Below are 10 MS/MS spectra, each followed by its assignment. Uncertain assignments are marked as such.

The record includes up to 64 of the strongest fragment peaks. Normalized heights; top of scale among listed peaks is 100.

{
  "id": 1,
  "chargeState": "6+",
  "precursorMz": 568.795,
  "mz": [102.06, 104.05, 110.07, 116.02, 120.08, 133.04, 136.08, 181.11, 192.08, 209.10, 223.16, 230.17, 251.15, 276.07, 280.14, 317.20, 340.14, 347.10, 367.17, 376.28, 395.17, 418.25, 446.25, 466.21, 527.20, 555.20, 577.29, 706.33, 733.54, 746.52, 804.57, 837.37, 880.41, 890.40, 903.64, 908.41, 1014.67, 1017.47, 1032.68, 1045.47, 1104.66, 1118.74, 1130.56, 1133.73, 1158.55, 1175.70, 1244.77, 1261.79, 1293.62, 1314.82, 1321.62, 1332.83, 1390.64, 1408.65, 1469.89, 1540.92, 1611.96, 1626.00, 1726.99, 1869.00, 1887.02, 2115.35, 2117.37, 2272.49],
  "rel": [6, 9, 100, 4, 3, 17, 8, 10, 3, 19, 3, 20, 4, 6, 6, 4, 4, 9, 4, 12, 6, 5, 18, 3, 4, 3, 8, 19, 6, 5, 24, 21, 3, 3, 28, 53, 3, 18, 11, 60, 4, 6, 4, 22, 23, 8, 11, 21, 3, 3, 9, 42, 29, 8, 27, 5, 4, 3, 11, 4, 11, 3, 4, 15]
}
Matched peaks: {"y(1)": 376.28, "y(2)": 733.54, "y(3)": 804.57, "y(4)": 903.64, "y(5)": 1032.68, "y(6)": 1133.73, "y(7)": 1261.79, "y(8)": 1332.83, "y(9)": 1469.89, "y(10)": 1540.92, "y(11)": 1611.96, "y(12)": 1726.99, "y(13)": 1887.02, "b(1)": 317.20, "b(2)": 446.25, "b(3)": 577.29, "b(4)": 706.33, "b(5)": 837.37, "b(6)": 908.41, "b(7)": 1045.47, "b(8)": 1158.55, "b(9)": 1321.62, "b(10)": 1408.65, "y(5)-H2O": 1014.67, "y(7)-NH3": 1244.77, "y(8)-H2O": 1314.82, "y(13)-H2O": 1869.00, "b(6)-H2O": 890.40, "b(10)-H2O": 1390.64, "a(2)": 418.25, "a(6)": 880.41, "a(7)": 1017.47, "a(8)": 1130.56, "a(9)": 1293.62, "int. AH-CO": 181.11, "int. AH": 209.10, "int. HL-CO": 223.16, "int. HL": 251.15, "int. C(+57.02)D": 276.07, "int. AAH": 280.14, "int. MAH": 340.14, "int. C(+57.02)DA": 347.10, "int. DAAH": 395.17, "immonium E": 102.06, "immonium M": 104.05, "immonium H": 110.07, "immonium C(cam)": 133.04, "immonium Y": 136.08, "tag ion": 230.17}
Candidates, best first:
1. (+229.16)-SEMEMAHLYSLC(+57.02)DAAHAQTEVAK(+229.16)K(+229.16), probability 99%
Formula: C138[13C]12H242N35[15N]3O45S3
Source protein: Mitochondrial import receptor subunit TOM70 (TOMM70, O94826)
Protein positions: 577-600
Residues whose order the peaks leave open: none

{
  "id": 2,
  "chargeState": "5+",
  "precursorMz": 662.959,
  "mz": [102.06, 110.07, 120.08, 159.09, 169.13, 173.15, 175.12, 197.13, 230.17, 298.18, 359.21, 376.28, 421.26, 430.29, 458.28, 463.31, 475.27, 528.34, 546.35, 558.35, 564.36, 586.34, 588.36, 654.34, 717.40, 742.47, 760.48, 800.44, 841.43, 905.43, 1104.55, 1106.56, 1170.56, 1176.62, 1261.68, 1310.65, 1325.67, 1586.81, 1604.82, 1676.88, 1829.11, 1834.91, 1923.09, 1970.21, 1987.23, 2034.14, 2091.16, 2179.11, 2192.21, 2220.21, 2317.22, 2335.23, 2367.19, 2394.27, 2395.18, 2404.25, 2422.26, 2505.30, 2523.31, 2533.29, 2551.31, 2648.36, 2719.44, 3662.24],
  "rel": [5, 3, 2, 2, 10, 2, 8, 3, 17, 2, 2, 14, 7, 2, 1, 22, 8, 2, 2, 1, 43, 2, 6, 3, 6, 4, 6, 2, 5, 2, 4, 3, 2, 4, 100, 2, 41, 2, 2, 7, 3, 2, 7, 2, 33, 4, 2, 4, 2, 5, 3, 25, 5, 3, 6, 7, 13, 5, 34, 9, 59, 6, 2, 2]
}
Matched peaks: {"y(1)": 376.28, "y(2)": 463.31, "y(3)": 564.36, "y(5)": 760.48, "b(3)": 475.27, "b(4)": 588.36, "b(5)": 717.40, "b(11)": 1676.88, "b(12)": 2034.14, "b(13)": 2091.16, "b(14)": 2220.21, "b(15)": 2335.23, "b(16)": 2422.26, "b(17)": 2551.31, "b(18)": 2648.36, "y(3)-H2O": 546.35, "y(5)-H2O": 742.47, "b(6)-H2O": 800.44, "b(15)-H2O": 2317.22, "b(16)-H2O": 2404.25, "b(17)-H2O": 2533.29, "a(14)": 2192.21, "a(16)": 2394.27, "a(17)": 2523.31, "int. PV-CO": 169.13, "int. PV": 197.13, "int. PVT": 298.18, "immonium E": 102.06, "tag ion": 230.17}
Candidates, best first:
1. (+229.16)-GSTIETEQK(+229.16)EDK(+229.16)GEDSEPVTSK(+229.16), probability 99%
Formula: C129[13C]16H240N30[15N]4O52
Source protein: Protein enabled homolog (ENAH, Q8N8S7)
Protein positions: 462-483
Residues whose order the peaks leave open: G1-T3, T6-D11

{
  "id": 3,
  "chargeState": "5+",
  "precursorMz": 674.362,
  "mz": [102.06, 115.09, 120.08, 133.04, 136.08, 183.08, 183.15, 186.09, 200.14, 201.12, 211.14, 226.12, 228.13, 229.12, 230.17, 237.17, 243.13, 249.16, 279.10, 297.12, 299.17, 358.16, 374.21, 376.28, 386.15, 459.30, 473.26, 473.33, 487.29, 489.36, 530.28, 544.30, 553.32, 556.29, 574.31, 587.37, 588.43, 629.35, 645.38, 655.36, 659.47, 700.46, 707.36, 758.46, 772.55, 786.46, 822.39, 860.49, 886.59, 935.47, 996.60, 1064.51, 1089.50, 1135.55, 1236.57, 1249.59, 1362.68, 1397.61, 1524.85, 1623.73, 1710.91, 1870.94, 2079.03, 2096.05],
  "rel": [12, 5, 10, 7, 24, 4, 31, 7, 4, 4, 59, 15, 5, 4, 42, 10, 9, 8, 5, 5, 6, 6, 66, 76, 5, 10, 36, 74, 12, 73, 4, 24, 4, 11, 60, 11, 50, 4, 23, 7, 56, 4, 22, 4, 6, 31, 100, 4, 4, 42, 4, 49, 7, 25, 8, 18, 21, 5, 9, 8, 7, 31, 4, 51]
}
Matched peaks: {"y(1)": 376.28, "y(2)": 473.33, "y(2)^2": 237.17, "y(3)": 587.37, "y(4)": 700.46, "y(5)": 860.49, "y(8)": 1524.85, "y(10)": 1710.91, "y(11)": 1870.94, "y(13)": 2096.05, "b(3)": 473.26, "b(4)": 574.31, "b(6)": 786.46, "b(8)": 996.60, "y(13)-NH3": 2079.03, "b(4)-H2O": 556.29, "b(5)-H2O": 655.36, "a(6)": 758.46, "int. PLY": 374.21, "int. PQC(+57.02)": 386.15, "int. IPLY": 487.29, "immonium E": 102.06, "immonium F": 120.08, "immonium C(cam)": 133.04, "immonium Y": 136.08, "tag ion": 230.17}
Candidates, best first:
1. (+229.16)-AGDTVIPLYIPQC(+57.02)GEC(+57.02)K(+229.16)FC(+57.02)LNPK(+229.16), probability 99%
Formula: C142[13C]12H246N33[15N]3O41S3
Source protein: Alcohol dehydrogenase class-3 (ADH5, P11766)
Protein positions: 85-107
Residues whose order the peaks leave open: A1-D3, V5-I6, P7-L8, Y9-I10, P11-Q12, G14-E15, C16-F18

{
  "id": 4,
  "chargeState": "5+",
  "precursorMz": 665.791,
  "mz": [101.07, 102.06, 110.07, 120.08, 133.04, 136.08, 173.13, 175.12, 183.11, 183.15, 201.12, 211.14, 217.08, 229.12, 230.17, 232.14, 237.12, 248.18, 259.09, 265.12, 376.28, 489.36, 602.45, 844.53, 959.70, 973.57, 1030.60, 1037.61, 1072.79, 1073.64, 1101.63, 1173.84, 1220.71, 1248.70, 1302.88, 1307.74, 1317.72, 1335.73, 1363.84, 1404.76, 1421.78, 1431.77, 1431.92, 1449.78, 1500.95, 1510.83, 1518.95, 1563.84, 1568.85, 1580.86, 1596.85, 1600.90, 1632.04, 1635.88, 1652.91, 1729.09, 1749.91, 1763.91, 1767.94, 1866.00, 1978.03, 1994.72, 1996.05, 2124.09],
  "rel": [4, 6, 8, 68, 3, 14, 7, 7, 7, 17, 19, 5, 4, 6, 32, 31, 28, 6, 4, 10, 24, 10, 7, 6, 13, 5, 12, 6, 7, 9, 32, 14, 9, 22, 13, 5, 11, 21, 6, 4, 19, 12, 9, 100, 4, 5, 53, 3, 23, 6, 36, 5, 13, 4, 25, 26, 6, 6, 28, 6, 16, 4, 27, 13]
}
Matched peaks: {"y(1)": 376.28, "y(2)": 489.36, "y(3)": 602.45, "y(4)": 959.70, "y(5)": 1072.79, "y(6)": 1173.84, "y(7)": 1302.88, "y(8)": 1431.92, "y(9)": 1518.95, "y(10)": 1632.04, "y(11)": 1729.09, "b(3)": 844.53, "b(4)": 973.57, "b(5)": 1030.60, "b(6)": 1101.63, "b(7)": 1248.70, "b(8)": 1335.73, "b(9)": 1449.78, "b(10)": 1596.85, "y(9)-H2O": 1500.95, "b(8)-H2O": 1317.72, "b(9)-H2O": 1431.77, "a(6)": 1073.64, "a(7)": 1220.71, "a(8)": 1307.74, "a(9)": 1421.78, "a(10)": 1568.85, "int. IS-CO": 173.13, "int. IS-H2O": 183.11, "int. PI-CO": 183.15, "int. IS": 201.12, "int. PI": 211.14, "int. SE": 217.08, "int. EE": 259.09, "immonium Q": 101.07, "immonium E": 102.06, "immonium F": 120.08, "tag ion": 230.17}
Candidates, best first:
1. (+229.16)-EQK(+229.16)EGAFSNFPISEETIK(+229.16)LLK(+229.16), probability 99%
Formula: C141[13C]16H254N30[15N]4O43
Residues whose order the peaks leave open: E1-K3

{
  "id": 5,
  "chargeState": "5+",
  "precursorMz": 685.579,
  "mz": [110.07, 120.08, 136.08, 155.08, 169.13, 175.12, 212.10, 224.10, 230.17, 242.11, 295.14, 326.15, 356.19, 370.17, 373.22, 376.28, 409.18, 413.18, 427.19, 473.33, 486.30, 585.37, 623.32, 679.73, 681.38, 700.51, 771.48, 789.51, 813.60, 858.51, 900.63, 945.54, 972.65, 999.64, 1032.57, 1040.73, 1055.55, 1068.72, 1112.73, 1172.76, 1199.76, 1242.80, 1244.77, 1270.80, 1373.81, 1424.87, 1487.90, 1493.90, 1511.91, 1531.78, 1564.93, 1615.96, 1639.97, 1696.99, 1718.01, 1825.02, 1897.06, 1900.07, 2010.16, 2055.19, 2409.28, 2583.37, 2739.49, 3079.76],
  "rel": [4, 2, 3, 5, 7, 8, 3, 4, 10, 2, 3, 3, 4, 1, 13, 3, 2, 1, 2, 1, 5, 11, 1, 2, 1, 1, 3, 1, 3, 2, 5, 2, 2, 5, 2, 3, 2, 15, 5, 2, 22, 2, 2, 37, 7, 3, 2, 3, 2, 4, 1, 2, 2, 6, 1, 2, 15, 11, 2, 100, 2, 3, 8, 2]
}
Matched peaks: {"y(1)": 175.12, "y(3)": 373.22, "y(4)": 486.30, "y(5)": 585.37, "y(7)": 771.48, "y(8)": 858.51, "y(9)": 945.54, "y(10)": 1032.57, "y(16)": 1531.78, "b(2)": 700.51, "b(3)": 813.60, "b(4)": 900.63, "b(6)": 1068.72, "b(7)": 1199.76, "b(8)": 1270.80, "b(10)": 1424.87, "b(11)": 1511.91, "b(13)": 1639.97, "b(14)": 1696.99, "y(3)-NH3": 356.19, "b(11)-H2O": 1493.90, "b(12)-H2O": 1564.93, "a(6)": 1040.73, "a(8)": 1242.80, "int. GGP": 212.10, "int. PGS-H2O": 224.10, "int. PGS": 242.11, "int. PGGN": 326.15, "int. PGSAG": 370.17, "int. PGGNS": 413.18, "int. PGSAGG": 427.19, "tag ion": 230.17}
Candidates, best first:
1. (+229.16)-K(+229.16)LISPAMAPGSAGGPVPGGNSSSSSSVVIPTR, probability 99%
Formula: C142[13C]8H253N39[15N]2O47S
Source protein: TBC1 domain family member 5 (TBC1D5, Q92609)
Protein positions: 467-498
Residues whose order the peaks leave open: K1-L2, P5-A6, P9-G10, A12-G13, P15-V16, P17-S22, S26-V27, P30-T31

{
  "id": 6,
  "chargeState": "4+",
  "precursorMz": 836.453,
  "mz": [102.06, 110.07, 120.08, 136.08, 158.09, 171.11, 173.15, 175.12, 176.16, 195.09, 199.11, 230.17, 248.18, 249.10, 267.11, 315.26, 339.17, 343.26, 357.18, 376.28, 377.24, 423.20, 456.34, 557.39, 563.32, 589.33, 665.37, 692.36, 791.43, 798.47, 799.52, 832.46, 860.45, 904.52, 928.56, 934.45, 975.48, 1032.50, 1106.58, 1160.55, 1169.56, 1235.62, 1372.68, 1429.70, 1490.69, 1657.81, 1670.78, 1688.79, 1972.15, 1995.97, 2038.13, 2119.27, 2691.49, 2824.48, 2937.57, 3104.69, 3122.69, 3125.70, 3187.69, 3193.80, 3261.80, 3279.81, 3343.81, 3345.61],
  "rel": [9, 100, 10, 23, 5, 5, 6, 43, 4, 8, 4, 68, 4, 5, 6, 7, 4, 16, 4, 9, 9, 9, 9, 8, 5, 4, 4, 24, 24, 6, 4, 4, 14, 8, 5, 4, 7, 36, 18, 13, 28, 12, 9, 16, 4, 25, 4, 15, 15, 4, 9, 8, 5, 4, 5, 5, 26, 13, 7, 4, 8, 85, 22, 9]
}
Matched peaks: {"y(1)": 175.12, "y(5)": 589.33, "y(8)": 934.45, "y(10)": 1160.55, "y(13)": 2038.13, "b(1)": 343.26, "b(2)": 456.34, "b(3)": 557.39, "b(5)": 799.52, "b(6)": 928.56, "y(1)-NH3": 158.09, "b(12)-CH4SO": 2119.27, "b(21)-CH4SO": 3104.69, "a(1)": 315.26, "immonium E": 102.06, "immonium Y": 136.08, "tag ion": 230.17}
Candidates, best first:
1. (+229.16)-LITLEEEM(+15.99)TK(+229.16)YK(+229.16)PESEELTAER, probability 90%
Formula: C138[13C]12H247N30[15N]3O49S
Source protein: Protein disulfide-isomerase (P4HB, P07237)
Protein positions: 317-338
Residues whose order the peaks leave open: L4-E5, E7-T9, K10-K12, P13-E14, S15-E17, L18-E21

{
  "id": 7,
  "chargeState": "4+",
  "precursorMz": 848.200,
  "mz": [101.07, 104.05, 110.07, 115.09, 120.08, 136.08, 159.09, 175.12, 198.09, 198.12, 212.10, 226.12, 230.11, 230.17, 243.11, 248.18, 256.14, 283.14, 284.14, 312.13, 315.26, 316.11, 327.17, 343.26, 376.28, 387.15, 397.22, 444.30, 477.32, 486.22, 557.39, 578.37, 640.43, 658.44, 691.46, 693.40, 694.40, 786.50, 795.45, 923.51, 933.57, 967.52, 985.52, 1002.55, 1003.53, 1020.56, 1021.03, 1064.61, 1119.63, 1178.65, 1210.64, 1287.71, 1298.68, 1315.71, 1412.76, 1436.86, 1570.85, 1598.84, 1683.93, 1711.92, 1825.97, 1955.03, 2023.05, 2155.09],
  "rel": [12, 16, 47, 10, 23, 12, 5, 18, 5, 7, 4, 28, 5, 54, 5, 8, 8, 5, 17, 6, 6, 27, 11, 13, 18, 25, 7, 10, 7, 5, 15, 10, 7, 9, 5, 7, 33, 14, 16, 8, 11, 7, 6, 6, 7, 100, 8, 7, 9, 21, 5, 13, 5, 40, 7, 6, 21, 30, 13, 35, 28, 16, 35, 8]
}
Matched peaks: {"y(1)": 175.12, "y(6)": 694.40, "y(7)": 795.45, "y(8)": 923.51, "y(9)": 1020.56, "y(10)": 1119.63, "b(1)": 343.26, "b(2)": 444.30, "b(3)": 557.39, "b(4)": 658.44, "b(5)": 786.50, "b(6)": 933.57, "b(7)": 1064.61, "b(8)": 1178.65, "b(9)": 1315.71, "b(10)": 1412.76, "b(11)": 1598.84, "b(12)": 1711.92, "b(13)": 1825.97, "b(15)^2": 1021.03, "y(9)-H2O": 1002.55, "y(9)-NH3": 1003.53, "b(4)-H2O": 640.43, "b(9)-NH3": 1298.68, "b(15)-H2O": 2023.05, "b(16)-NH3": 2155.09, "a(1)": 315.26, "a(9)": 1287.71, "a(11)": 1570.85, "a(12)": 1683.93, "int. PQ-CO": 198.12, "int. TQ-H2O": 212.10, "int. PQ": 226.12, "int. TQ": 230.11, "int. NQ": 243.11, "int. PW-CO": 256.14, "int. PW": 284.14, "int. PQT": 327.17, "int. PWI": 397.22, "immonium Q": 101.07, "immonium M": 104.05, "immonium H": 110.07, "immonium F": 120.08, "immonium W": 159.09, "tag ion": 230.17}
Candidates, best first:
1. (+229.16)-LTITQFMNHPWINQSMVVPQTPLHTAR, probability 99%
Formula: C150[13C]4H242N41[15N]O40S2
Source protein: MAP kinase-activated protein kinase 3 (MAPKAPK3, Q16644)
Protein positions: 293-319
Residues whose order the peaks leave open: Q14-S15, M16-V17, P22-A26

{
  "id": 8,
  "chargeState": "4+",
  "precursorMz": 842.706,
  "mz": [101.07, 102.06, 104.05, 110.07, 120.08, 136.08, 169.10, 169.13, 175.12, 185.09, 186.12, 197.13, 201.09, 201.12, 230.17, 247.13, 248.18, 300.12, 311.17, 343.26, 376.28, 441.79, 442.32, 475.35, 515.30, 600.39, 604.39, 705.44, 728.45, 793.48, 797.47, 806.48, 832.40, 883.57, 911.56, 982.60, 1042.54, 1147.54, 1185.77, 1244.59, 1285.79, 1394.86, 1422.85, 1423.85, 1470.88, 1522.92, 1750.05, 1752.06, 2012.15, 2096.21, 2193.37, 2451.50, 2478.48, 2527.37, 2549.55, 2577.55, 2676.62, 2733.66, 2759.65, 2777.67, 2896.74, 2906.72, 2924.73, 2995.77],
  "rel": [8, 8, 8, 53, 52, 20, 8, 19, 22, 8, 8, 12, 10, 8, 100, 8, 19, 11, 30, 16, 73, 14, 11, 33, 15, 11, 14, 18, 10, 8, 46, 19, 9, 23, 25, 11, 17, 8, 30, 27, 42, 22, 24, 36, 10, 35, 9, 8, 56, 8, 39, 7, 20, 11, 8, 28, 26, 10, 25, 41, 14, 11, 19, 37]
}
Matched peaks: {"y(1)": 175.12, "y(6)": 832.40, "y(9)": 1147.54, "y(10)": 1244.59, "b(3)": 515.30, "b(8)": 1285.79, "b(9)": 1422.85, "a(9)": 1394.86, "immonium E": 102.06, "immonium H": 110.07, "immonium F": 120.08, "immonium Y": 136.08, "tag ion": 230.17, "b(9) isotope": 1423.85}
Candidates, best first:
1. (+229.16)-GLDISNVK(+229.16)HVINFDLPSDIEEYVHR, probability 90%
Formula: C146[13C]8H241N37[15N]2O45
Source protein: ATP-dependent RNA helicase DDX3X (DDX3X, O00571)
Protein positions: 504-528
Residues whose order the peaks leave open: G1-D3, I4-K8, V10-L15, S17-I19, E20-H24

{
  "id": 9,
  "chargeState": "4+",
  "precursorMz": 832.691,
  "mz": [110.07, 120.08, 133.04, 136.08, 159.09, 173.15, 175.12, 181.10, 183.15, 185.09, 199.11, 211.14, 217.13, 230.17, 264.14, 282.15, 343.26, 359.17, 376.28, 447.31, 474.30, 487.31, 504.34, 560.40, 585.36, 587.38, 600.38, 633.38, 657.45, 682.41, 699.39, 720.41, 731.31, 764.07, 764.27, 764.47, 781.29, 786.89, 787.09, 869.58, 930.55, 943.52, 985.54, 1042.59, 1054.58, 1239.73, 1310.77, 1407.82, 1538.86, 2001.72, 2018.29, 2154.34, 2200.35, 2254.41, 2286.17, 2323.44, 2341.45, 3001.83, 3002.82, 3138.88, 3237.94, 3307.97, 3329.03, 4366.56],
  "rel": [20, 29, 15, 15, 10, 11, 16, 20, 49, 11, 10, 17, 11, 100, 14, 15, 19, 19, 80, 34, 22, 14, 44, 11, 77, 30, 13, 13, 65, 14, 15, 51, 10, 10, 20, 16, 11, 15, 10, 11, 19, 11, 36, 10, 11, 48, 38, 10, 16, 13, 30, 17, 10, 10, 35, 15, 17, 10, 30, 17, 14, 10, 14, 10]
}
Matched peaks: {"y(1)": 175.12, "y(5)": 600.38, "y(17)": 2286.17, "b(4)": 585.36, "b(5)": 682.41, "b(7)": 943.52, "b(8)": 1042.59, "immonium F": 120.08, "immonium C(cam)": 133.04, "tag ion": 230.17}
Candidates, best first:
1. (+229.16)-AGINPFNVPEK(+229.16)QLNDIEDC(+57.02)DLNVVR, probability 90%
Formula: C139[13C]8H237N37[15N]2O46S
Source protein: Proto-oncogene c-Rel (REL, Q04864)
Protein positions: 125-149
Residues whose order the peaks leave open: A1-N4, F6-N7, P9-D20, L21-V24

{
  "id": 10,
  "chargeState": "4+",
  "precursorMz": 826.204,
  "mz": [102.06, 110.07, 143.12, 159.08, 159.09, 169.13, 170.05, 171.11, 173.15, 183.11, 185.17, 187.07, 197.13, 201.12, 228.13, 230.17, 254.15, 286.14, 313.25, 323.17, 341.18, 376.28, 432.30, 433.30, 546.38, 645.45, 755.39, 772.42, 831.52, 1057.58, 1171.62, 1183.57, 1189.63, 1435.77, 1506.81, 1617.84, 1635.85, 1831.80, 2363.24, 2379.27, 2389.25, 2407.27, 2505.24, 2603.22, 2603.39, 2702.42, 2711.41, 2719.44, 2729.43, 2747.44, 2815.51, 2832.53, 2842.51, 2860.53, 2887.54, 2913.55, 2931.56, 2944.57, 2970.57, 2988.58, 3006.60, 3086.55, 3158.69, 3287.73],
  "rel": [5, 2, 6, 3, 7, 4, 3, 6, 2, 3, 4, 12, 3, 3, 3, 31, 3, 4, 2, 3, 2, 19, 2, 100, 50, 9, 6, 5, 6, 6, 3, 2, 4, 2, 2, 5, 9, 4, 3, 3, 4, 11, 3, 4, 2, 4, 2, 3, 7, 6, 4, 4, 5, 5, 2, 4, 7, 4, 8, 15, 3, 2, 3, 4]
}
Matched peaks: {"y(1)": 376.28, "y(20)": 2887.54, "b(5)": 755.39, "b(8)": 1183.57, "y(20)-NH3^2": 1435.77, "immonium E": 102.06, "immonium W": 159.09, "tag ion": 230.17}
Candidates, best first:
1. (+229.16)-NANPEWNQVVNLQIK(+229.16)FPSVC(+57.02)EK(+229.16), probability 60%

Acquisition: Source species: Homo sapiens. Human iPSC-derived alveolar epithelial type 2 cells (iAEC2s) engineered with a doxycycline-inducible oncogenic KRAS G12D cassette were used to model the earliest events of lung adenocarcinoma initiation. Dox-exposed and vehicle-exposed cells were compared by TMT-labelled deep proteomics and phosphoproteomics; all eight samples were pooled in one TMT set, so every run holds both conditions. Proteolysis was carried out with trypsin. The peptides were measured on Q Exactive HF-X. Fragment peaks have been charge-reduced to 1+ wherever their charge could be determined.